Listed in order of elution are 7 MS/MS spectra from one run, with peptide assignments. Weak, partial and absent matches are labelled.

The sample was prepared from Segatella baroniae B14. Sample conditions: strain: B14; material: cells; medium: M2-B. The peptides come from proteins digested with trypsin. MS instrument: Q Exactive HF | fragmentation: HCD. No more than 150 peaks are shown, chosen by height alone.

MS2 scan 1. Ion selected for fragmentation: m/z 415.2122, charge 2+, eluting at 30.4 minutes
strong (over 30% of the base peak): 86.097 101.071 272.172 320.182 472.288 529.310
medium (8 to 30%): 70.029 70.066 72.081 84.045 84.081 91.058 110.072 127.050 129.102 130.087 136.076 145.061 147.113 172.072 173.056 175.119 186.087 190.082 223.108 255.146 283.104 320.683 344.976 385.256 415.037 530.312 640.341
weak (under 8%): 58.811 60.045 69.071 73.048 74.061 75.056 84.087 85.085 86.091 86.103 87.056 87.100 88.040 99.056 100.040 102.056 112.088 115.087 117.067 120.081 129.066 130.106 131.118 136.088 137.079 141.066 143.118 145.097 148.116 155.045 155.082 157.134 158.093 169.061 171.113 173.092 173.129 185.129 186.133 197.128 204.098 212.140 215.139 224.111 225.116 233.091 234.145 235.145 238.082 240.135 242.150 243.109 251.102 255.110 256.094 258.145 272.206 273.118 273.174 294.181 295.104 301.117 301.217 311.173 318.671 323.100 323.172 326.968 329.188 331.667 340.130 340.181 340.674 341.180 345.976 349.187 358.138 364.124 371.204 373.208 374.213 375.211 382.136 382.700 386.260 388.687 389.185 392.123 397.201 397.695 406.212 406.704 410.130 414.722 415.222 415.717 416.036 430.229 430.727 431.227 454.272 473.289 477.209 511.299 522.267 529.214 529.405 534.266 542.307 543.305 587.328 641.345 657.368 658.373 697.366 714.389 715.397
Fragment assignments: y1+ = 175.119 | y2+ = 272.172 | y3+ = 385.256 | y4+ = 472.288 | y5+ = 529.310 | y6+ = 657.368 | y6++ = 329.188 | y7+ = 714.389 | b2+ = 173.056 | b3+ = 301.117 | b4+ = 358.138 | y1-NH3+ = 158.093 | y2-NH3+ = 255.146 | y5-H2O+ = 511.299 | y6-NH3+ = 640.341 | y6-H2O++ = 320.182 | y7-NH3+ = 697.366 | y7-NH3++ = 349.187 | b2-H2O+ = 155.045 | b3-H2O+ = 283.104 | a1+ = 88.040 | a2+ = 145.061 | a3+ = 273.118 | internal GQ = 186.087 | internal GSL-H2O = 240.135 | internal GQG = 243.109 | internal GSL = 258.145 | imm S = 60.045 | imm P = 70.066 | imm Q-NH3 = 84.045 | imm L/I = 86.097 | imm Q = 101.071 | imm R-NH3 = 112.088 | imm L/I 13C = 87.100 | y2+ 13C = 273.174 | y6-H2O++ 13C = 320.683 | y3+ 13C = 386.260 | y4+ 13C = 473.289 | y5+ 13C = 530.312 | y6-NH3+ 13C = 641.345 | y6+ 13C = 658.373 | y7+ 13C = 715.397
Matches:
1. N(+0.98)GQGSLPR (0.99)

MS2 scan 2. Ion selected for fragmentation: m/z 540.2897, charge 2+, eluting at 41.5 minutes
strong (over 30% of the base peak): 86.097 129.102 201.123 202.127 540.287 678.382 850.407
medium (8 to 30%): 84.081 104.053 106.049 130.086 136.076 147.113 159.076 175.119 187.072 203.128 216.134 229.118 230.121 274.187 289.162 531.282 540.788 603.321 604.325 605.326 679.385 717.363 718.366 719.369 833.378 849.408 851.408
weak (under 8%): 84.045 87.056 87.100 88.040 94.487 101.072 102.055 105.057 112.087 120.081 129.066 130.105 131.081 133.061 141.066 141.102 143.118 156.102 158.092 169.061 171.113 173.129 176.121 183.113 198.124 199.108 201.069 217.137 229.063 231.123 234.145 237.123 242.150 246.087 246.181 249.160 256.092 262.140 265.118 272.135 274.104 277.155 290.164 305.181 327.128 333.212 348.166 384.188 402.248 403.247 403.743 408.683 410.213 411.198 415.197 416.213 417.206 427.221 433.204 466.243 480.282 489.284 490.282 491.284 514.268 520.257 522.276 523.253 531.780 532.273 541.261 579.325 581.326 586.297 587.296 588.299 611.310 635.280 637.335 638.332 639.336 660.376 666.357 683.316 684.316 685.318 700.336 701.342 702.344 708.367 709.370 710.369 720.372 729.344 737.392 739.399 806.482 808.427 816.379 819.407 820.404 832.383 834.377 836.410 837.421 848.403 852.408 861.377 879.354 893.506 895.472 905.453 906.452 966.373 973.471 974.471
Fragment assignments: y1+ = 147.113 | y2+ = 246.181 | y3+ = 333.212 | y4+ = 480.282 | y5+ = 581.326 | y6+ = 678.382 | y7+ = 806.482 | y7++ = 403.743 | b2+ = 159.076 | b3+ = 274.104 | y1-H2O+ = 129.102 | y1-NH3+ = 130.086 | y6-H2O+ = 660.376 | b2-H2O+ = 141.066 | b3-H2O+ = 256.092 | b4-H2O+ = 384.188 | a2+ = 131.081 | p-H2O++ = 531.282 | p++ = 540.287 | imm K-NH3 = 84.081 | imm F = 120.081 | y1-H2O+ 13C = 130.105 | p-H2O++ 13C = 531.780 | p++ 13C = 540.788 | y6+ 13C = 679.385
Matches:
1. SAS(+27.99)KPTFSVK (0.35)
2. S(+27.99)ASKPTFSVK (0.20)
3. (+27.99)-SASKPTFSVK (0.20)
The site of the modification is ambiguous.

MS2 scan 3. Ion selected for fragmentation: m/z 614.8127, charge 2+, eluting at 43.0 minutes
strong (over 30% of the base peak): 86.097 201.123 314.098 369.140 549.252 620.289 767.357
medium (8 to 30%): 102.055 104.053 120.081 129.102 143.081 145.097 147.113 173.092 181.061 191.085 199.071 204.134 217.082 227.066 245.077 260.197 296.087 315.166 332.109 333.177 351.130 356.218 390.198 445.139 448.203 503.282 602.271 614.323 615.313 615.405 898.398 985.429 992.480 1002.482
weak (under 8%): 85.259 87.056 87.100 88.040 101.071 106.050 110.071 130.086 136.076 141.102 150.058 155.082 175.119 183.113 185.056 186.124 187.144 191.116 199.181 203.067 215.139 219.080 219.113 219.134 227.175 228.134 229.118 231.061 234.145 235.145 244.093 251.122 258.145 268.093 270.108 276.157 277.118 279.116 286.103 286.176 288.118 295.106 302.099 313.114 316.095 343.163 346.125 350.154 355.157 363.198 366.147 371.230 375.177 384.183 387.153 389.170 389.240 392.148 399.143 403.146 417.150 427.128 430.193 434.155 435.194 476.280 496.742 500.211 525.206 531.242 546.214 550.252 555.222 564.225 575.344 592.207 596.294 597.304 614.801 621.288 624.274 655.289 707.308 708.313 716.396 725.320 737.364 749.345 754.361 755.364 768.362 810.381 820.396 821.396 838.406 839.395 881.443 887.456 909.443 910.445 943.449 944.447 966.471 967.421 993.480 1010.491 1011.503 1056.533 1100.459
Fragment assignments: y1+ = 106.050 | y2+ = 219.134 | y9+ = 943.449 | y10+ = 1056.533 | b2+ = 173.092 | b3+ = 286.176 | b8+ = 810.381 | b9+ = 909.443 | b10+ = 1010.491 | y1-H2O+ = 88.040 | y2-H2O+ = 201.123 | y8-H2O+ = 838.406 | y8-NH3+ = 839.395 | b2-H2O+ = 155.082 | b10-H2O+ = 992.480 | b10-H2O++ = 496.742 | a2+ = 145.097 | a9+ = 881.443 | imm L/I = 86.097 | imm Q = 101.071 | imm H = 110.071 | imm L/I 13C = 87.100 | b9+ 13C = 910.445 | y9+ 13C = 944.447 | b10-H2O+ 13C = 993.480 | b10+ 13C = 1011.503
Matches:
1. TAISQDHGVTIS (0.65)

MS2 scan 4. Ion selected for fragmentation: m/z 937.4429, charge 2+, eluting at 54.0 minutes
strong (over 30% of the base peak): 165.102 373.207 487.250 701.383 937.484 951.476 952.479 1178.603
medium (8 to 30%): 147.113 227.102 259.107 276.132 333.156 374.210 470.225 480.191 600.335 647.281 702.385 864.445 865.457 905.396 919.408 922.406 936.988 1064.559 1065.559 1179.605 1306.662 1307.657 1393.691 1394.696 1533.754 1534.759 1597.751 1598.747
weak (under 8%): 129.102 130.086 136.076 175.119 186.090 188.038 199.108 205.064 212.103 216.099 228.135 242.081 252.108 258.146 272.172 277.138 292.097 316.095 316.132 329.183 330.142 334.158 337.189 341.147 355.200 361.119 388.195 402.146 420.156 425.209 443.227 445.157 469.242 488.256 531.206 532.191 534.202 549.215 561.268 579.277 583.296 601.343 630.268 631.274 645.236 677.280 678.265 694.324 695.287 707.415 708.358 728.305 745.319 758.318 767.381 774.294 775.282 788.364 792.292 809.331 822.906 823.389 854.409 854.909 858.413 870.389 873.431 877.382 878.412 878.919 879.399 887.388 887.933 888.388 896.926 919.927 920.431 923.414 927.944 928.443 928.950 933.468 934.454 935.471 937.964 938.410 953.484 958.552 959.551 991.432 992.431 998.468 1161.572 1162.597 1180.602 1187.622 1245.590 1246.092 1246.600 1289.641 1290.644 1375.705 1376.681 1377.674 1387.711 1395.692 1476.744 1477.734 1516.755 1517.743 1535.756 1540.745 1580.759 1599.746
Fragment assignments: y1+ = 147.113 | y3+ = 373.207 | y4+ = 487.250 | y5+ = 600.335 | y6+ = 701.383 | y7+ = 864.445 | y8+ = 951.476 | y9+ = 1064.559 | y10+ = 1178.603 | y11+ = 1306.662 | y12+ = 1393.691 | b2+ = 276.132 | b3+ = 333.156 | b4+ = 480.191 | b6+ = 695.287 | b7+ = 809.331 | b8+ = 922.406 | y1-H2O+ = 129.102 | y1-NH3+ = 130.086 | y2-H2O+ = 258.146 | y3-H2O+ = 355.200 | y4-H2O+ = 469.242 | y4-NH3+ = 470.225 | y8-H2O+ = 933.468 | y8-NH3+ = 934.454 | y10-NH3+ = 1161.572 | y11-NH3+ = 1289.641 | y14-CH4SO+ = 1533.754 | y15-H2O++ = 854.409 | b2-NH3+ = 259.107 | b3-NH3+ = 316.132 | b5-H2O+ = 549.215 | b7-NH3+ = 792.292 | b8-CH4SO+ = 858.413 | b9-H2O+ = 991.432 | p-H2O++ = 927.944 | internal PE-CO = 199.108 | internal GM(+15.99) = 205.064 | internal NP = 212.103 | internal SQ = 216.099 | internal PE = 227.102 | internal NI = 228.135 | internal GM(+15.99)S = 292.097 | internal TLN = 329.183 | internal SQN = 330.142 | internal NPE = 341.147 | internal QGM(+15.99)S = 420.156 | internal SQNI = 443.227 | imm Y = 136.076 | b3+ 13C = 334.158 | y3+ 13C = 374.210 | y4+ 13C = 488.256 | y5+ 13C = 601.343 | y6+ 13C = 702.385 | y15-H2O++ 13C = 854.909 | b8+ 13C = 923.414 | p-H2O++ 13C = 928.443 | p-H2O++ 13C2 = 928.950 | y8+ 13C = 952.479 | y8+ 13C2 = 953.484 | b9-H2O+ 13C = 992.431 | y9+ 13C = 1065.559 | y10+ 13C = 1179.605 | y10+ 13C2 = 1180.602 | y11-NH3+ 13C = 1290.644 | y11+ 13C = 1307.657 | y12+ 13C = 1394.696 | y12+ 13C2 = 1395.692 | y14-CH4SO+ 13C = 1534.759 | y14-CH4SO+ 13C2 = 1535.756
Matches:
1. FQGM(+15.99)SQNISYTLNPEK isolated at M+1 (0.99)

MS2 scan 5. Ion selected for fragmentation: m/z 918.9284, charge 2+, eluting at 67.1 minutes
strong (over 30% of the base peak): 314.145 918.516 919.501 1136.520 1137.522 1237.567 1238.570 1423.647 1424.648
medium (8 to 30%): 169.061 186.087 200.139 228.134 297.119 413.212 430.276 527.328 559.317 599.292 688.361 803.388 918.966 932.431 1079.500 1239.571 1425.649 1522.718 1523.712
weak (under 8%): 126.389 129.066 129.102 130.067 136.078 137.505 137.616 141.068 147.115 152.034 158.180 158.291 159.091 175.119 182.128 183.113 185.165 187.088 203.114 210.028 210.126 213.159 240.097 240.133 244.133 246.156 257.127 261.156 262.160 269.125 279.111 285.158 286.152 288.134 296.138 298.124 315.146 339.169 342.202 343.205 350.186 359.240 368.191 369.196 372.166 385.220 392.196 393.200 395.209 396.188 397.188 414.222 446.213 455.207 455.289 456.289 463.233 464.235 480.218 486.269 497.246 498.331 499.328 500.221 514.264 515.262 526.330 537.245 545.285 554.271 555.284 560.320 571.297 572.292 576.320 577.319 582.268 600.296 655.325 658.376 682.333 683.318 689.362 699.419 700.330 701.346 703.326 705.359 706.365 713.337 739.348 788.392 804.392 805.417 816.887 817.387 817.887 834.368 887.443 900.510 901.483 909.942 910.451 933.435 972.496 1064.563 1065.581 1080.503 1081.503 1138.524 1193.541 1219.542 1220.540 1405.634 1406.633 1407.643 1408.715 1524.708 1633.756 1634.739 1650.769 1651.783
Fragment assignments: y1+ = 175.119 | y2+ = 246.156 | y3+ = 359.240 | y4+ = 430.276 | y5+ = 559.317 | y6+ = 688.361 | y7+ = 803.388 | y8+ = 932.431 | y9+ = 1079.500 | y10+ = 1136.520 | y11+ = 1237.567 | y12+ = 1423.647 | y13+ = 1522.718 | y14+ = 1650.769 | b2+ = 186.087 | b3+ = 314.145 | b4+ = 413.212 | b5+ = 599.292 | y12-H2O+ = 1405.634 | y12-H2O++ = 703.326 | y14-NH3+ = 1633.756 | y14-H2O++ = 816.887 | b2-NH3+ = 169.061 | b3-H2O+ = 296.138 | b3-NH3+ = 297.119 | b4-NH3+ = 396.188 | b5-NH3+ = 582.268 | b6-H2O+ = 682.333 | b6-NH3+ = 683.318 | b7-H2O+ = 739.348 | a3+ = 286.152 | a4+ = 385.220 | a5+ = 571.297 | internal QV-CO = 200.139 | internal QV = 228.134 | internal WT = 288.134 | internal QVWT = 515.262 | imm W = 159.091 | b3-NH3+ 13C = 298.124 | b3+ 13C = 315.146 | b4-NH3+ 13C = 397.188 | y5+ 13C = 560.320 | b5+ 13C = 600.296 | y6+ 13C = 689.362 | y7+ 13C = 804.392 | y14-H2O++ 13C = 817.387 | y14-H2O++ 13C2 = 817.887 | y8+ 13C = 933.435 | y9+ 13C = 1080.503 | y9+ 13C2 = 1081.503 | y10+ 13C = 1137.522 | y10+ 13C2 = 1138.524 | y11+ 13C = 1238.570 | y11+ 13C2 = 1239.571 | y12-H2O+ 13C = 1406.633 | y12-H2O+ 13C2 = 1407.643 | y12+ 13C = 1424.648 | y12+ 13C2 = 1425.649 | y13+ 13C = 1523.712 | y13+ 13C2 = 1524.708 | y14+ 13C = 1651.783
Matches:
1. GQQVWTGFEDEEALAR isolated at M+1 (0.99)

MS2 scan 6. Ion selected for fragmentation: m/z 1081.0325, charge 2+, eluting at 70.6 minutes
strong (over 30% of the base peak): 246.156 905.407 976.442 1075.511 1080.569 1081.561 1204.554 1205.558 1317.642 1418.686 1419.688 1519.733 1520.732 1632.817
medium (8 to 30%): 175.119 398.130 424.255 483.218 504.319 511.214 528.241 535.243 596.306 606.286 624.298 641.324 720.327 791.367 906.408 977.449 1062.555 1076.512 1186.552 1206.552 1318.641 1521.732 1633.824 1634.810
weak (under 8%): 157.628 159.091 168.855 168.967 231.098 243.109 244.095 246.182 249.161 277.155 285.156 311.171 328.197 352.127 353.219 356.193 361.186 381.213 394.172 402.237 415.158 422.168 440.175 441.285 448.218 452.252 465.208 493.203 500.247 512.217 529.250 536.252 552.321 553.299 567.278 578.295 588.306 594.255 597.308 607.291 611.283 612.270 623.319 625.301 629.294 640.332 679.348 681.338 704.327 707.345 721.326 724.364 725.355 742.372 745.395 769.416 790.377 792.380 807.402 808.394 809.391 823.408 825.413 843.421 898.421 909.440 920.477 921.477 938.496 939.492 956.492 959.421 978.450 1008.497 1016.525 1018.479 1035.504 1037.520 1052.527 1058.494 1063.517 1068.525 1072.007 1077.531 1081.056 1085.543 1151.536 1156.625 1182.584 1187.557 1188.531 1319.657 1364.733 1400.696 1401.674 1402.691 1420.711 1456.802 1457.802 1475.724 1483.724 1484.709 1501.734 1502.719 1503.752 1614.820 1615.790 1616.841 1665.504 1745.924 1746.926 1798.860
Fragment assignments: y1+ = 175.119 | y2+ = 246.156 | y3+ = 361.186 | y4+ = 448.218 | y5+ = 535.243 | y6+ = 606.286 | y7+ = 720.327 | y8+ = 791.367 | y9+ = 905.407 | y10+ = 976.442 | y11+ = 1075.511 | y12+ = 1204.554 | y13+ = 1317.642 | y14+ = 1418.686 | y15+ = 1519.733 | y16+ = 1632.817 | b3+ = 244.095 | b5+ = 415.158 | b6+ = 528.241 | b7+ = 641.324 | b8+ = 742.372 | b9+ = 843.421 | b11+ = 1085.543 | y10-NH3+ = 959.421 | y11-NH3+ = 1058.494 | y12-H2O+ = 1186.552 | y15-H2O+ = 1501.734 | y15-NH3+ = 1502.719 | y16-H2O+ = 1614.820 | y16-NH3+ = 1615.790 | y16-NH3++ = 808.394 | y18-H2O++ = 921.477 | b5-NH3+ = 398.130 | b6-NH3+ = 511.214 | b7-H2O+ = 623.319 | b7-NH3+ = 624.298 | b8-H2O+ = 724.364 | b9-H2O+ = 825.413 | b10-H2O+ = 938.496 | b11-NH3+ = 1068.525 | a6+ = 500.247 | p-NH3++ = 1072.007 | internal AGN = 243.109 | internal GNL = 285.156 | internal AGNL = 356.193 | b6-NH3+ 13C = 512.217 | y6+ 13C = 607.291 | b7-NH3+ 13C = 625.301 | y7+ 13C = 721.326 | y9+ 13C = 906.408 | b10-H2O+ 13C = 939.492 | y10+ 13C = 977.449 | y10+ 13C2 = 978.450 | y11+ 13C = 1076.512 | y12-H2O+ 13C = 1187.557 | y12+ 13C = 1205.558 | y12+ 13C2 = 1206.552 | y13+ 13C = 1318.641 | y14+ 13C = 1419.688 | y15+ 13C = 1520.732 | y15+ 13C2 = 1521.732 | y16+ 13C = 1633.824
Matches:
1. GDAGNLLTTIEVANANASSDAR isolated at M+1 (0.99)

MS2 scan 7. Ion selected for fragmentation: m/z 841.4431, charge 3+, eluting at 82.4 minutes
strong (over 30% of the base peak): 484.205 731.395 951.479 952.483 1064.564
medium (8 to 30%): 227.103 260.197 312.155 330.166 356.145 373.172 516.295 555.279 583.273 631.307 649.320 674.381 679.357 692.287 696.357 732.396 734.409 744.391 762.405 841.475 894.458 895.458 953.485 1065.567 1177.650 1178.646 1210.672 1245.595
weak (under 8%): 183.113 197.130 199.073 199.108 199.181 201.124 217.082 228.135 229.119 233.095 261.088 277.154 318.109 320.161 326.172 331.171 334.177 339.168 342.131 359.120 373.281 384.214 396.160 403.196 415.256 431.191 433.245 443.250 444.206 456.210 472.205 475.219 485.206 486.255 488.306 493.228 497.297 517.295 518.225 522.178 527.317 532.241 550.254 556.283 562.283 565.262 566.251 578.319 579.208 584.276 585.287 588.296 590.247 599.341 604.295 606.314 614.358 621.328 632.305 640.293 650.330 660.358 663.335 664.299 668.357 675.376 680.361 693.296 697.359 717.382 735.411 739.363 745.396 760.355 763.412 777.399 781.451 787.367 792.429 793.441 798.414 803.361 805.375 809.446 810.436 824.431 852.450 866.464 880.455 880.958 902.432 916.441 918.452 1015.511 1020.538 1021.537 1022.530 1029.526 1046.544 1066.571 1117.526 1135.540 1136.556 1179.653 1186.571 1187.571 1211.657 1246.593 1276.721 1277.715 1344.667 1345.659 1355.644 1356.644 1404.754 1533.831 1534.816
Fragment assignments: y2+ = 260.197 | y3+ = 373.281 | y4+ = 488.306 | y6+ = 674.381 | y7+ = 731.395 | y8+ = 894.458 | y9+ = 951.479 | y10+ = 1064.564 | y11+ = 1177.650 | y12+ = 1276.721 | y14+ = 1533.831 | y16++ = 880.455 | b2+ = 201.124 | b3+ = 330.166 | b4+ = 443.250 | b5+ = 606.314 | b6+ = 663.335 | b7+ = 762.405 | b11+ = 1245.595 | b12+ = 1344.667 | y5-H2O+ = 599.341 | y10-H2O+ = 1046.544 | b2-H2O+ = 183.113 | b3-H2O+ = 312.155 | b5-H2O+ = 588.296 | b7-H2O+ = 744.391 | a4+ = 415.256 | a5+ = 578.319 | a7+ = 734.409 | internal VP = 197.130 | internal SE-H2O = 199.073 | internal PE-CO = 199.108 | internal SE = 217.082 | internal PE = 227.103 | internal QV = 228.135 | internal DI = 229.119 | internal IY = 277.154 | internal YGV = 320.161 | internal VPE = 326.172 | internal IYG = 334.177 | internal PEE = 356.145 | internal GGED = 359.120 | internal IYGV = 433.245 | internal PEEQ = 484.205 | internal SEIY = 493.228 | internal PEEQV = 583.273 | internal PEEQVL = 696.357 | b3+ 13C = 331.171 | internal PEEQ 13C = 485.206 | internal PEEQV 13C = 584.276 | internal PEEQVL 13C = 697.359 | y7+ 13C = 732.396 | a7+ 13C = 735.411 | b7-H2O+ 13C = 745.396 | b7+ 13C = 763.412 | y16++ 13C = 880.958 | y8+ 13C = 895.458 | y9+ 13C = 952.483 | y9+ 13C2 = 953.485 | y10+ 13C = 1065.567 | y10+ 13C2 = 1066.571 | y11+ 13C = 1178.646 | y11+ 13C2 = 1179.653 | b11+ 13C = 1246.593 | y12+ 13C = 1277.715
Matches:
1. LSEIYGVPEEQVLLGYGGEDILK isolated at M+1 (0.99)